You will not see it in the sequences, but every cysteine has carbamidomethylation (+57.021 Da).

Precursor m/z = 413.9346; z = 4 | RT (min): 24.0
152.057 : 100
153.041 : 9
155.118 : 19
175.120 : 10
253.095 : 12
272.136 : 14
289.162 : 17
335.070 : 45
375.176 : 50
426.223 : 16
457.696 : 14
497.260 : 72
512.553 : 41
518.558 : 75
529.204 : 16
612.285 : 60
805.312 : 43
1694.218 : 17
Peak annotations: 175.12 -> y1; 289.16 -> y2; 426.22 -> y3; 497.26 -> y4; 612.29 -> y5; 375.18 -> y6^2; 518.56 -> y13^3; 272.14 -> y2-NH3; 253.10 -> internal DH
Best match: VMRDEASDHDAHNR, probability 99%
PTMs: none
Elemental formula: C64H101N25O25S
Monoisotopic mass: 1651.7121 Da
Mass error: -1.7 ppm
Backbone bonds with an ion: 7 of 13
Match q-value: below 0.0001

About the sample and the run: Species listed for the study: Alteromonas macleodii and Ruegeria pomeroyi DSS-3. Sample conditions: strain: DSS-3; material: cells; medium: glucose + acetate. The sample was digested using trypsin. Instrument used: Orbitrap Fusion.